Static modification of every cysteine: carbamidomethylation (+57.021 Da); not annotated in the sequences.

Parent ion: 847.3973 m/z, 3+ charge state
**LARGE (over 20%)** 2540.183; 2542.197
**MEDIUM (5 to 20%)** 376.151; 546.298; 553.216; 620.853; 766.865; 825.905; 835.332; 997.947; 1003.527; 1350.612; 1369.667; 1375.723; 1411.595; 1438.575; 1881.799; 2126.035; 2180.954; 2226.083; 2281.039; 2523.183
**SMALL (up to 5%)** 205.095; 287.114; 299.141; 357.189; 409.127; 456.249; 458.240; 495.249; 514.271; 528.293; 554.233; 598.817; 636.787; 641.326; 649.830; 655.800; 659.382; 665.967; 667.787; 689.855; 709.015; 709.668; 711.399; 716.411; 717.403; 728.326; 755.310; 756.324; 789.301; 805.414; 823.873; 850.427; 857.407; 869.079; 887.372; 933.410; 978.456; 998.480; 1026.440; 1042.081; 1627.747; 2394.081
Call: GPCTHGSHVACHHVTWGIWVNK [good]
Formula: C112H162N36O29S2; Theoretical neutral mass: 2539.1750 Da; Cleavages seen: 10 of 21; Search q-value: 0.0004; Order not fixed by the main ion series: G1-C3, T4-H5, G6-V9, A10-H13, T15-W16, V20-N21
Annotation: a3+ at 287.114 | y4-H2O+ at 528.293 | y4+ at 546.298 | b5+ at 553.216 | y5+ at 659.382 | y6+ at 716.411 | b9+ at 933.410 | b18++ at 997.947 | y8+ at 1003.527 | b13+ at 1438.575 | b17+ at 1881.799 | b19+ at 2180.954 | y19+ at 2226.083 | b21+ at 2394.081 | precursor+ at 2540.183

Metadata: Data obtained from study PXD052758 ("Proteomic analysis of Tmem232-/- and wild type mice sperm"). Biological source: Mus musculus. Sample details: material: sperm from caudal epididymis; time: 8 weeks old; multiplexed genotypes: Tmem232 knockout and wild type. Cleaved with trypsin. The instrument used was timsTOF Pro. Fragment peaks have been charge-reduced to 1+ wherever their charge could be determined.